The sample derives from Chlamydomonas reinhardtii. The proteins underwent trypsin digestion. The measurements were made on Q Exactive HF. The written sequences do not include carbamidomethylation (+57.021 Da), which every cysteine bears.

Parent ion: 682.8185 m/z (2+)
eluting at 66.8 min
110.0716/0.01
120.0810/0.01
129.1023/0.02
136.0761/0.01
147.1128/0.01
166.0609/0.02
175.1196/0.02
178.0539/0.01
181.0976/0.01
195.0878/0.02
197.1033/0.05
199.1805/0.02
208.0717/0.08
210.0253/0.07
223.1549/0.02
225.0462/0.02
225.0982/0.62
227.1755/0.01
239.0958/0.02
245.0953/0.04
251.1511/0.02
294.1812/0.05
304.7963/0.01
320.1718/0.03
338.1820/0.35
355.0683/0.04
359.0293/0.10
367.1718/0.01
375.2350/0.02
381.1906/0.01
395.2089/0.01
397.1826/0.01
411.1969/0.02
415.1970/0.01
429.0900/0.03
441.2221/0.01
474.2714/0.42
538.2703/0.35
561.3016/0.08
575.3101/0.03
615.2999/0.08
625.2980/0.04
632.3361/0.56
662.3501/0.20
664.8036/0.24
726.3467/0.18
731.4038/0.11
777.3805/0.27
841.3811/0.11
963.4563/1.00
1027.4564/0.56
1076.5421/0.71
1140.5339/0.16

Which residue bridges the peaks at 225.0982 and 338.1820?
The match is leucine or isoleucine (L/I): gap 113.0838, residue mass 113.0841.

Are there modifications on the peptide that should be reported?
Yes. To be listed: oxidation on M9.

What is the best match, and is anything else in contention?
SHIWDTSPM[+15.9949]FK
Estimated probability: 0.99

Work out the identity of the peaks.
y8-CH4SO at 963.4563; y9-CH4SO at 1076.5421; b2 at 225.0982; y8 at 1027.4564; y4-CH4SO at 474.2714; b3 at 338.1820; y4 at 538.2703; y7-CH4SO at 777.3805; y6-CH4SO at 662.3501; y6 at 726.3467; y9 at 1140.5339; y7 at 841.3811; y5-CH4SO at 561.3016; a2 at 197.1033; y2 at 294.1812; y5 at 625.2980; b3-H2O at 320.1718; y1-H2O at 129.1023; F immonium at 120.0810; y1 at 147.1128; H immonium at 110.0716; y3 at 441.2221; int IWD at 415.1970